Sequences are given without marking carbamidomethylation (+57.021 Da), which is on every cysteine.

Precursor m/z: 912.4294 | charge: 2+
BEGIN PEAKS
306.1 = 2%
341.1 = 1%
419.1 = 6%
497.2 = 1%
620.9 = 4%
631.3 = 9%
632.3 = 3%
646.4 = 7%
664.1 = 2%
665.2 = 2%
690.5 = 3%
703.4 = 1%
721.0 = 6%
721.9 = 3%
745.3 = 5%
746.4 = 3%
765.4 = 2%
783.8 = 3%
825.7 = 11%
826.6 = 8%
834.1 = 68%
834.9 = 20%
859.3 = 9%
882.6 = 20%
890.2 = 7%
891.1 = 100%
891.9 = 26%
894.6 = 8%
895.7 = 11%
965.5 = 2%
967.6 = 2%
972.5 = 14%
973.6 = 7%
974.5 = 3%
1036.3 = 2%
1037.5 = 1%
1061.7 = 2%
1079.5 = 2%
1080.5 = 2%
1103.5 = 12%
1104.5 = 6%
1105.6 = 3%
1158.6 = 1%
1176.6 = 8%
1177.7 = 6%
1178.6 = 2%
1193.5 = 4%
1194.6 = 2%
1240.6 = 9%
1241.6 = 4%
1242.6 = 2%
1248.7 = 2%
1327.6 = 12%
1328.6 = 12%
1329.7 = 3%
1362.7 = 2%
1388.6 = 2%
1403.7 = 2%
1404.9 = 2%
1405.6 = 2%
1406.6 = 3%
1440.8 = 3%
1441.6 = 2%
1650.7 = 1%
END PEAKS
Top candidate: [+43.0058]-NPEISHMLNNPDIMR
Match confidence: fairly high, 85%
Next best: none close
Precursor error: -0.7 ppm | Intensity explained: 45% | Cleavages seen: 11 of 14 | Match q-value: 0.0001 | Residues the ladder does not order: P2-E3, P11-D12, M14-R15
Assigned peaks: {"306.1": "y2", "419.1": "y3", "497.2": "b4", "620.9": "y10 2+", "631.3": "y5", "632.3": "y5 M+1", "721.0": "y12 2+", "745.3": "y6", "746.4": "y6 M+1", "834.1": "y14 2+", "859.3": "y7", "965.5": "b8", "972.5": "y8", "973.6": "y8 M+1", "1079.5": "b9", "1103.5": "y9", "1104.5": "y9 M+1", "1176.6": "b10-NH3", "1177.7": "b10-NH3 M+1", "1193.5": "b10", "1194.6": "b10 M+1", "1240.6": "y10", "1241.6": "y10 M+1", "1327.6": "y11", "1328.6": "y11 M+1", "1388.6": "b12-NH3", "1405.6": "b12", "1440.8": "y12", "1441.6": "y12 M+1"}

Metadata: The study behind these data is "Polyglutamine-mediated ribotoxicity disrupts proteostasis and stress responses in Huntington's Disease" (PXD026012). Species in the dataset: Homo sapiens and Mus musculus. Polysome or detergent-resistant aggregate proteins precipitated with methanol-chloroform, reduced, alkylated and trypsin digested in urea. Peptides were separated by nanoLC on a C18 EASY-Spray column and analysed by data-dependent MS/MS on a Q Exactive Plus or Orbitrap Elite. Enzymatic digestion was performed using trypsin. Fragment masses are of low resolution, good to about 0.5 m/z.